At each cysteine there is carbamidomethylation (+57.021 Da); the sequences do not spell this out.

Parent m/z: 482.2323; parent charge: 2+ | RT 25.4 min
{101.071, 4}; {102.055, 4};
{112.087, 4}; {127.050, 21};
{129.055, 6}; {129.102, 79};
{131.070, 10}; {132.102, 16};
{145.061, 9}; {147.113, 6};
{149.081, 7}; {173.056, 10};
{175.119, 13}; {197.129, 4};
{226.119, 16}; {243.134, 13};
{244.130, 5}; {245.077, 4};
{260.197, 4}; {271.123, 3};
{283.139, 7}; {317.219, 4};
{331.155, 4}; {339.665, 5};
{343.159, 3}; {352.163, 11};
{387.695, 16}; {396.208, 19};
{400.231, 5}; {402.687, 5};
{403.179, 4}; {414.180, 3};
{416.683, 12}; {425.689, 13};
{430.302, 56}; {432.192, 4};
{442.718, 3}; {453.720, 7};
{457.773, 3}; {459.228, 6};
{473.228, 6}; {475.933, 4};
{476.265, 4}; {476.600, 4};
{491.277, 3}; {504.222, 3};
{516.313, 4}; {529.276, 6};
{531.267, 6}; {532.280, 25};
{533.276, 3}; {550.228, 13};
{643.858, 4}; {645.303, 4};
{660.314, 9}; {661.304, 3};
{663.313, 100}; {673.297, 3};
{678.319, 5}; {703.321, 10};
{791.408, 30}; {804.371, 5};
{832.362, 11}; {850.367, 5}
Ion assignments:
132.102 y_1
663.313 y_5
791.408 y_6
396.208 y_6^2
453.720 y_7^2
173.056 b_2
432.192 b_4
703.321 b_6
352.163 b_6^2
832.362 b_7
416.683 b_7^2
243.134 y_2-18
645.303 y_5-18
387.695 y_6-17^2
283.139 b_3-18
414.180 b_4-18
343.159 b_6-18^2
145.061 a_2
804.371 a_7
473.228 parent-18^2
244.130 DK internal
245.077 DE internal
403.179 MRD internal
531.267 DKMR internal
102.055 Imm-E
112.087 Imm-R-17
Best candidate: GDKMRDEL - very strong
Modified residues: none; Elemental formula: C38H66N12O15S; Calculated monoisotopic mass: 962.4491 Da; Intensity explained: 46%; Backbone bonds with an ion: 6 of 7; Measured neutral mass: 962.450 Da

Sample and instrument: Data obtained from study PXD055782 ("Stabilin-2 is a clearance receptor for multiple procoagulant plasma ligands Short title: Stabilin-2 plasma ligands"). The origin of the sample is Homo sapiens. Sample details: material: cultured cells incubated with human plasma; treatment: human plasma and biotin (TurboID proximity labeling); extract: streptavidin pull-down of biotinylated proteins. The peptides come from proteins digested with trypsin. Run on Q Exactive, fragmented with HCD.